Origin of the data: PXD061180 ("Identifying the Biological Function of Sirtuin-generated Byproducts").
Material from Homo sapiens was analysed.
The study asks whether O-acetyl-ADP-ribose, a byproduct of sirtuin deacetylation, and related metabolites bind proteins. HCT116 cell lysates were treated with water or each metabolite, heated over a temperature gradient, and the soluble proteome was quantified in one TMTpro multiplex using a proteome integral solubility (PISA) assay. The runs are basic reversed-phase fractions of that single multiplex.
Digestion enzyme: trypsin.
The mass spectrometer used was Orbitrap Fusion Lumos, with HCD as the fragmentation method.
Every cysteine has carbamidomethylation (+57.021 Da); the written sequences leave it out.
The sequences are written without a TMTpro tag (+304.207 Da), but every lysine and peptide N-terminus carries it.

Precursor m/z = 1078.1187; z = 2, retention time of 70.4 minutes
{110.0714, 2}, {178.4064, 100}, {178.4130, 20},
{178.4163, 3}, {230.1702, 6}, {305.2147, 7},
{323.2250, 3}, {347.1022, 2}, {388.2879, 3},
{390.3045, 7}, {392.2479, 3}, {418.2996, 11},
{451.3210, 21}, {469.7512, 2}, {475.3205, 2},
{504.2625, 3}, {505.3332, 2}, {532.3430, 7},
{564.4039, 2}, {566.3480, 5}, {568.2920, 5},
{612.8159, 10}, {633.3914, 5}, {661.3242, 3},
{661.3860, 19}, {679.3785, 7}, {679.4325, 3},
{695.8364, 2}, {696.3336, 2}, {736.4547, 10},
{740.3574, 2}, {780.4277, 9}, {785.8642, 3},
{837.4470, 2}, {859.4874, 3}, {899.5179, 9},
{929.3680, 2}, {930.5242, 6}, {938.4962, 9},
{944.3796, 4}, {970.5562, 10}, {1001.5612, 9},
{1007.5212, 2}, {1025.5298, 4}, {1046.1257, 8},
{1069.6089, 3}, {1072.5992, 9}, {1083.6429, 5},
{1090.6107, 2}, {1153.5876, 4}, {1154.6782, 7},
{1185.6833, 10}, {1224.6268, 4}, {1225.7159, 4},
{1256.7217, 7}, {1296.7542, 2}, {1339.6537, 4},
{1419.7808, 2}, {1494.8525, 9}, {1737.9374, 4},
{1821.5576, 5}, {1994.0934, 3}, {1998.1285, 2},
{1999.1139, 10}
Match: INEPTAAALAYGLDK [50%]; or INEPTAAAIAYGLDK [50%]
Observed mass: 2154.223 Da
Ion assignments for the first candidate: y1 = 451.3210, y2 = 566.3480, y3 = 679.4325, y4 = 736.4547, y5 = 899.5179, y6 = 970.5562, y7 = 1083.6429, y8 = 1154.6782, y9 = 1225.7159, y10 = 1296.7542, y12 = 1494.8525, y14 = 1737.9374, b1 = 418.2996, b2 = 532.3430, b3 = 661.3860, b5 = 859.4874, b6 = 930.5242, b7 = 1001.5612, b8 = 1072.5992, b9 = 1185.6833, b10 = 1256.7217, b11 = 1419.7808, a1 = 390.3045, a3 = 633.3914, p-17^2 = 1069.6089, cleaved tag = 305.2147